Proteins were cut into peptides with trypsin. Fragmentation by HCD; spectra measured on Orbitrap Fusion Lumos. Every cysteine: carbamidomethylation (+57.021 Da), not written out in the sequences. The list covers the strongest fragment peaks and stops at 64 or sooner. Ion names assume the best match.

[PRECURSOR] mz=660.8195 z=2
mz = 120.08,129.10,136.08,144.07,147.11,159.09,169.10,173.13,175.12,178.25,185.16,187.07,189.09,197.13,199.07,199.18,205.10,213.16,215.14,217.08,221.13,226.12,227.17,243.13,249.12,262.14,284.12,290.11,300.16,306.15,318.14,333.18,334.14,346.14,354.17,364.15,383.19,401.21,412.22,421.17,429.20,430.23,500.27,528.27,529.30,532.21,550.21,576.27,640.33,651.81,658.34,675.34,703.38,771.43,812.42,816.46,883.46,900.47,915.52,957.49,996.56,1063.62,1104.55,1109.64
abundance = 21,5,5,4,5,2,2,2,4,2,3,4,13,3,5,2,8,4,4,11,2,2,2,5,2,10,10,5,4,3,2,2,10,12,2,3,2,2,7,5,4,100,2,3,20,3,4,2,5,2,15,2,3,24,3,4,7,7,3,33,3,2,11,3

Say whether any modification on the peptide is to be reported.
No modifications to list.

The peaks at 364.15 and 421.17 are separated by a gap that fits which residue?
Gap 57.02: glycine (G), residue mass 57.02.

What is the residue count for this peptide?
Peptide length = 12 residues.

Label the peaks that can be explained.
120.08 -> imm(F) | 129.10 -> y1-H2O | 147.11 -> y1 | 169.10 -> int PA | 187.07 -> int GE | 189.09 -> a2 | 197.13 -> int VP | 199.07 -> b2-H2O | 205.10 -> int FG | 215.14 -> int EL-CO | 217.08 -> b2 | 221.13 -> int TF-CO | 243.13 -> int EL | 249.12 -> int TF | 262.14 -> y2 | 284.12 -> int PAD | 300.16 -> int GEL | 306.15 -> int TFG | 333.18 -> y3 | 334.14 -> int FGE | 346.14 -> b3-H2O | 364.15 -> b3 | 383.19 -> int VPAD | 412.22 -> y4-H2O | 421.17 -> b4 | 429.20 -> int GELE | 430.23 -> y4 | 529.30 -> y5 | 532.21 -> b5-H2O | 550.21 -> b5 | 640.33 -> y6-H2O | 651.81 -> parent-H2O++ | 658.34 -> y6 | 771.43 -> y7 | 900.47 -> y8 | 957.49 -> y9 | 1104.55 -> y10

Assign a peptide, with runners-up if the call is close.
DTFGELEVPADK
How sure: firm

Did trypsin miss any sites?
No missed sites.

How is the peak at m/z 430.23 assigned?
m/z: 430.23 | Ion: y4 | Description: the last 4 residues (PADK), charge 1+